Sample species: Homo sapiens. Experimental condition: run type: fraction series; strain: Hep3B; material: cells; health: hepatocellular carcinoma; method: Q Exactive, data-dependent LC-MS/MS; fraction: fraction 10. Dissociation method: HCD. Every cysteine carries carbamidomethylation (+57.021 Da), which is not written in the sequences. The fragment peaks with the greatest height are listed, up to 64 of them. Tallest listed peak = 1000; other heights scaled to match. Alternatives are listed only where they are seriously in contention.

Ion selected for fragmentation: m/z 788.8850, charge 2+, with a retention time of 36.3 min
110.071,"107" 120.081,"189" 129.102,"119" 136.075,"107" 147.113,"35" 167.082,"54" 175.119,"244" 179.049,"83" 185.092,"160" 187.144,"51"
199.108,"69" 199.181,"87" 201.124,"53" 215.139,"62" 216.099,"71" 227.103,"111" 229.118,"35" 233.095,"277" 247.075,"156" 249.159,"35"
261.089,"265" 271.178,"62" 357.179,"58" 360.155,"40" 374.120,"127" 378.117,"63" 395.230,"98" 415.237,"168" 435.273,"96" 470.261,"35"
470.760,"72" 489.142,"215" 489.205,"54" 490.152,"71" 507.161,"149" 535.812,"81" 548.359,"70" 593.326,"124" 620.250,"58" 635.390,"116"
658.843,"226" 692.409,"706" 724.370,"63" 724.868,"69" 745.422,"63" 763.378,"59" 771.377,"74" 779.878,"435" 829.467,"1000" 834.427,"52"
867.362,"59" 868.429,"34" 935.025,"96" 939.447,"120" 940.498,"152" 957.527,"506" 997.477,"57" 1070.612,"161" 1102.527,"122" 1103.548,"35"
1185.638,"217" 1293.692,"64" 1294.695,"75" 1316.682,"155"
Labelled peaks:
y1	175.119
y3	435.273
y4	548.359
y5	635.390
y6	692.409
y7	829.467
y7^2+	415.237
y8	957.527
y9	1070.612
y9^2+	535.812
y10	1185.638
y10^2+	593.326
y11	1316.682
y11^2+	658.843
y12^2+	724.370
b2	261.089
b4	507.161
b5	620.250
y2-NH3	271.178
y8-NH3	940.498
y8-H2O^2+	470.261
y8-NH3^2+	470.760
b3-H2O	374.120
b4-H2O	489.142
b7-H2O	867.362
a2	233.095
precursor-H2O^2+	779.878
internal SL	201.124
internal DL	229.118
internal MD	247.075
internal DLQ	357.179
internal MMD	378.117
Imm-H	110.071
Imm-F	120.081
y12^2+ 13C	724.868
First choice: EMMDLQHGSLFLR (99%)
PTMs: none
Mass error: +1.1 ppm
Bond coverage: 11 of 12
From protein: L-lactate dehydrogenase A chain (LDHA, P00338)
Protein positions: 61-73
Organism: Homo sapiens
Neutral mass: 1575.755 Da
Order taken from the database: F11-L12